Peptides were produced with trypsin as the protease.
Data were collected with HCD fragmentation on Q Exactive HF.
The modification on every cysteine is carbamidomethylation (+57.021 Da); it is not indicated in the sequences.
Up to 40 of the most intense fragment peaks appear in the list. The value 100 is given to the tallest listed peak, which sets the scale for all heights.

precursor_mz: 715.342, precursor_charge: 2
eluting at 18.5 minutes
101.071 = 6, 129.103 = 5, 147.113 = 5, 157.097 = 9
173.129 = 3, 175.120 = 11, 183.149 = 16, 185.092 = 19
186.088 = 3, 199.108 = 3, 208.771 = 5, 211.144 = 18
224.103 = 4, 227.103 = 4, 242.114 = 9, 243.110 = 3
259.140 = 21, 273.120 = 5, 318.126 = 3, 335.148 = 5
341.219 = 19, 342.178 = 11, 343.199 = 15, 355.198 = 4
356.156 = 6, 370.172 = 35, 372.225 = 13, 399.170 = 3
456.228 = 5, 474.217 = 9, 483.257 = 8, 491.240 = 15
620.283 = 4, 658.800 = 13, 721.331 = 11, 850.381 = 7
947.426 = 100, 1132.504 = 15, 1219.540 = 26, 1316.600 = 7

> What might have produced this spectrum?
IPSGQPETEGVCR
Probability correct: 99%
Also possible: none found

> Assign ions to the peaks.
947.426 (y8); 370.172 (int PSGQ); 1219.540 (y11); 185.092 (int PS); 211.144 (b2); 183.149 (a2); 491.240 (y4); 1132.504 (y10); 658.800 (y12^2); 175.120 (y1); 721.331 (y6); 474.217 (y8^2); 242.114 (int PSG); 157.097 (int GV); 483.257 (b5); 1316.600 (y12); 850.381 (y7); 101.071 (Imm-Q); 335.148 (y2); 129.103 (int GV-28); 273.120 (int SGQ); 224.103 (int PSG-18); 620.283 (y5); 355.198 (b4); 227.103 (int PE); 186.088 (int GQ); 199.108 (int PE-28); 318.126 (y2-17)

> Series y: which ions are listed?
y1, y2, y4, y5, y6, y7, y8, y10, y11 and y12.

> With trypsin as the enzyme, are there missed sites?
There are none.

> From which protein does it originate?
DHHA2 domain-containing protein (PRUNE1, A0ABI8A2M2), residues 373 to 385.